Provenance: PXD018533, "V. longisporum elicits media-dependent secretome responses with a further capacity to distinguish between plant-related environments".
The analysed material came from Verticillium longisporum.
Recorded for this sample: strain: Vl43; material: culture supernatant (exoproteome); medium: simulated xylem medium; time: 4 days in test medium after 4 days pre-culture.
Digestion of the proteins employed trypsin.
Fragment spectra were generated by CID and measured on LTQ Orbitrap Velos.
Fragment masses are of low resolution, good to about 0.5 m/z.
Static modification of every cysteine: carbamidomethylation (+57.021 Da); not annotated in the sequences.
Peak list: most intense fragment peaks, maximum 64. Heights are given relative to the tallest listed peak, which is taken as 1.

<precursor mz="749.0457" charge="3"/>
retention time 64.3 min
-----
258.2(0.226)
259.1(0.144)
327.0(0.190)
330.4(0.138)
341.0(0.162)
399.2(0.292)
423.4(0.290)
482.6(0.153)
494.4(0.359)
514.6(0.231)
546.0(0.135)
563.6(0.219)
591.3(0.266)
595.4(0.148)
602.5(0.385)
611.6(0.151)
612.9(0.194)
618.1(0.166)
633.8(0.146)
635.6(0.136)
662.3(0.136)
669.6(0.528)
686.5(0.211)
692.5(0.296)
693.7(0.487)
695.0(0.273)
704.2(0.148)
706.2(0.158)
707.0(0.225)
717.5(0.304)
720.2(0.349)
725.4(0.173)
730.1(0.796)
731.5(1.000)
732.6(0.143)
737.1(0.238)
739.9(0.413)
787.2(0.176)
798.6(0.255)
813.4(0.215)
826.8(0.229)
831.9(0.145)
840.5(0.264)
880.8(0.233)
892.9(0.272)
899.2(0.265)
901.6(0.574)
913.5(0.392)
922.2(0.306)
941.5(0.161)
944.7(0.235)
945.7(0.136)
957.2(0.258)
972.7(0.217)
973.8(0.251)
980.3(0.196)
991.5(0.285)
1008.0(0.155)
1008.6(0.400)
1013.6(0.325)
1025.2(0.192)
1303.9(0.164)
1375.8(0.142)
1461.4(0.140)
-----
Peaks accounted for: no assignments
ID: unknown